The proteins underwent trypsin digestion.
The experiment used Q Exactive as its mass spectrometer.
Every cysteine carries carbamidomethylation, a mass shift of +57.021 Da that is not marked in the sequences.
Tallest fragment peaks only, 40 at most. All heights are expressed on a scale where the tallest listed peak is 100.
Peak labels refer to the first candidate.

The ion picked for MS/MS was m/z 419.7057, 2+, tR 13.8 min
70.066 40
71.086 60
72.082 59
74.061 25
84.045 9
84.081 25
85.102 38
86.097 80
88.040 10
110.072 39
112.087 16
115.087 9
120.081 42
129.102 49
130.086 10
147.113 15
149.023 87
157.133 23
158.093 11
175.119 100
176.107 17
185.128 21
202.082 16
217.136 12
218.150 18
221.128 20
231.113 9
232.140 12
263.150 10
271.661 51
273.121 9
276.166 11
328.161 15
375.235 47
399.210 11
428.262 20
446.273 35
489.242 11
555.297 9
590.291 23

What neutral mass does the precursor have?
837.397 Da. Working: subtract the proton mass 1.00728 from the m/z, then multiply by 2.

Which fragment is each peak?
[(74.061, "imm(T)"), (84.045, "imm(E-H2O)"), (112.087, "imm(R-NH3)"), (120.081, "imm(F)"), (158.093, "y1-NH3"), (175.119, "y1"), (221.128, "a2"), (231.113, "b2-H2O"), (232.140, "y2"), (489.242, "y5"), (590.291, "y6")]

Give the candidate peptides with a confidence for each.
FTTGAEGR
Probability: 0.98

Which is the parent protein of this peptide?
Oxidoreductase (FRAAL3434, Q0RK80), residues 262 to 269.

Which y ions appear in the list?
y1, y2, y5 and y6.

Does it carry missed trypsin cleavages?
No site was missed.